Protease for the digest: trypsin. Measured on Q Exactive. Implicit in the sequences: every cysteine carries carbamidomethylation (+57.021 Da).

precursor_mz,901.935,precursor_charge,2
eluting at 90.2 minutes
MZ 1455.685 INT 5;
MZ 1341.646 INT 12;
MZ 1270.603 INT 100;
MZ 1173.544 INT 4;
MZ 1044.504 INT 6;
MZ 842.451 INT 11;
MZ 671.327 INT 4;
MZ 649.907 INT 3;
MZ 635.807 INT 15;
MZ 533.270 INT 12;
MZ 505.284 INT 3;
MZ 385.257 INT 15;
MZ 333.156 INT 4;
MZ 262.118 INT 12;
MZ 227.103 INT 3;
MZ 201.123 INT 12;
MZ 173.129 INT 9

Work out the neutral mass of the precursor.
That works out to 1801.855 Da: (m/z − 1.00728) × 2.

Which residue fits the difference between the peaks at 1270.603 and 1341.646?
A difference of 71.043 is observed; it matches alanine (A), residue mass 71.037.

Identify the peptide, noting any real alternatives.
  SIFNAPESDSNQQPLR (0.99)

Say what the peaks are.
173.129 a2
201.123 b2
227.103 int. PE
262.118 int. FN
333.156 int. FNA
385.257 y3
533.270 b5
635.807 y11²⁺
671.327 y12²⁺
842.451 y7
1044.504 y9
1173.544 y10
1270.603 y11
1341.646 y12
1455.685 y13